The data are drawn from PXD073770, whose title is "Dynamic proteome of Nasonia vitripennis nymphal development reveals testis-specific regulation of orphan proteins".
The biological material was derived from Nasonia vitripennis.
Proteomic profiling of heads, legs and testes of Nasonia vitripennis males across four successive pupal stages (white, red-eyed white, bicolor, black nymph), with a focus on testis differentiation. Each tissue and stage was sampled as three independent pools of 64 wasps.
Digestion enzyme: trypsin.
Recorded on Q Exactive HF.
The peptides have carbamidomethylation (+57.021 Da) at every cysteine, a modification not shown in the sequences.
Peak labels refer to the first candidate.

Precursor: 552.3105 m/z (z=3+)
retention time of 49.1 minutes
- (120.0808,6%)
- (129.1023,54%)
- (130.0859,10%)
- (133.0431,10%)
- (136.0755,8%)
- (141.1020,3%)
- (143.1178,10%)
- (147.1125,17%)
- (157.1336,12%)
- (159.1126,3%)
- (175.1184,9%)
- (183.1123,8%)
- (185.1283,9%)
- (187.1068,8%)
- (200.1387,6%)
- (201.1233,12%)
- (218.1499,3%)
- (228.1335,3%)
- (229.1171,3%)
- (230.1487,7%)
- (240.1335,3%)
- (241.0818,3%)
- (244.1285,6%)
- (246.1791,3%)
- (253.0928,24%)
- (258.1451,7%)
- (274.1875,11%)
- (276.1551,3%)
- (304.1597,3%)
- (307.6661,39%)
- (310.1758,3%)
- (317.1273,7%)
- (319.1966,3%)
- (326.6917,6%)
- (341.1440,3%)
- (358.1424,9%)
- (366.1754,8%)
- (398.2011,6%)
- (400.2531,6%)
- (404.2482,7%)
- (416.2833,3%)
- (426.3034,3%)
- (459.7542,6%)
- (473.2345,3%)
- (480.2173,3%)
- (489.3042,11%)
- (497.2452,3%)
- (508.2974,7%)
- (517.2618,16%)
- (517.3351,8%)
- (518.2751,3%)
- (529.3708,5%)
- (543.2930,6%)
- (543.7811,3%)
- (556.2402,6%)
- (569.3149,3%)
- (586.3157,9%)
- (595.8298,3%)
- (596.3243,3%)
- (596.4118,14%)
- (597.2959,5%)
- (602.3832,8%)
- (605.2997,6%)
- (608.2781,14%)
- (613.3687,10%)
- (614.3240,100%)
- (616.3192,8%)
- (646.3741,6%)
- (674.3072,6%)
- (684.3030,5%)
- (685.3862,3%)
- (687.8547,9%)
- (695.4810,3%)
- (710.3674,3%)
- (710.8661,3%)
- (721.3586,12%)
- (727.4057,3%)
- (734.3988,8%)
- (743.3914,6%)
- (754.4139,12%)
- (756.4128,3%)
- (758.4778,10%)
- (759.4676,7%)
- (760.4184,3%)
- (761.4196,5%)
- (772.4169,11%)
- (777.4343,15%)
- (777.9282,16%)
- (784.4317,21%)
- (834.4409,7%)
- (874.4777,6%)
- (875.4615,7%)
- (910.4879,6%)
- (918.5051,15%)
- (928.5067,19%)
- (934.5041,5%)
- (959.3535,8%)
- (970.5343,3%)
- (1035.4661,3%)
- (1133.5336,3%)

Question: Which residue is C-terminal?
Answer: R = arginine.

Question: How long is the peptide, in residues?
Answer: It has 17 residues.

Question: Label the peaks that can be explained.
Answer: 175.1184 = y1 +R | 274.1875 = y2 +V | 614.3240 = y6 | 307.6661 = y6++ | 727.4057 = y7 +L | 784.4317 = y8 +G | 970.5343 = y10 +SV | 473.2345 = b5 | 586.3157 = b6 +I | 685.3862 = b7 +V | 772.4169 = b8 +S | 928.5067 = b10 +VG | 597.2959 = y6-NH3 | 754.4139 = b8-H2O | 910.4879 = b10-H2O | 244.1285 = SVG internal | 341.1440 = PGGE internal

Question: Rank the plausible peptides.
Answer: ATKGDIVSVGLPGGEVR - 0.98
Further peaks fit a co-eluting peptide: LACGVIGITKA/2 at m/z 551.82, with 185.1283 = b2 | 218.1499 = y2 | 319.1966 = y3 | 489.3042 = y5 | 602.3832 = y6 | 758.4778 = y8 | 918.5051 = y9